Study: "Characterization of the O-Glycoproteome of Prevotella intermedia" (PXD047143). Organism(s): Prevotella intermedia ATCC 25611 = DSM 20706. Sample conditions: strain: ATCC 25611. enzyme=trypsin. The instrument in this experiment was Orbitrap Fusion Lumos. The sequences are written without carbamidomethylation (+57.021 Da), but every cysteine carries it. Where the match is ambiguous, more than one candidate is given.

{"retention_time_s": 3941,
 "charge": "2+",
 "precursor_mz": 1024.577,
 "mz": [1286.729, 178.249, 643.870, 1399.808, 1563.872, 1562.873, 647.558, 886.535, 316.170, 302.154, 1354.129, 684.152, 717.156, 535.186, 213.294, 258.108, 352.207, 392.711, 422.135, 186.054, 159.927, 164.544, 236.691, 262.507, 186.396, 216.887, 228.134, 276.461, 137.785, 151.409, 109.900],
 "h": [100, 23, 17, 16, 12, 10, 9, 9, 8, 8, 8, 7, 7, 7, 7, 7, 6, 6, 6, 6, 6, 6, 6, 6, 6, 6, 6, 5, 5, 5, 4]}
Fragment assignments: int(AGV) at 228.134; b3+ at 302.154; int(MAL) at 316.170; y12++ at 643.870; y12+ at 1286.729; y13+ at 1399.808; y14+ at 1562.873; y14+ isotope at 1563.872
Proposed peptide: VMALAYLPPMIAGVVLAYR
Confidence: tentative, 60%
Next best: something unlisted - tentative, 40%
Precursor neutral mass: 2047.139 Da